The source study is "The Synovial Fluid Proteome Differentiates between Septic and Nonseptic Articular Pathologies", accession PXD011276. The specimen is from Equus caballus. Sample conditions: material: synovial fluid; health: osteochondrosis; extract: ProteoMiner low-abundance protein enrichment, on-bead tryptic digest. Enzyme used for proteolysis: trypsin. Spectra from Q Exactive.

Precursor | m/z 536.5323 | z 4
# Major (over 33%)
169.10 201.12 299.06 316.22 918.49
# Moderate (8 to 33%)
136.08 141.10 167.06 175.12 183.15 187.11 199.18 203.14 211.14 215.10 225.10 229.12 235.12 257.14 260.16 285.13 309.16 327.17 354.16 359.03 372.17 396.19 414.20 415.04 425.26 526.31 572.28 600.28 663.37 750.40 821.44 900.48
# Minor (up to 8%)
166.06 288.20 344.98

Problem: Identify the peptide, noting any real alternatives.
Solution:
1) VDLSFHPTQSLPASHTHLR [0.99]

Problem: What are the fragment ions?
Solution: y1 175.12 | y2 288.20 | y3 425.26 | y4 526.31 | y5 663.37 | y6 750.40 | y7 821.44 | y8 918.49 | b2 215.10 | y8-18 900.48 | a2 187.11 | int PTQ-18 309.16 | int PTQ 327.17 | int SFH-18 354.16 | int SFH 372.17 | int PTQS 414.20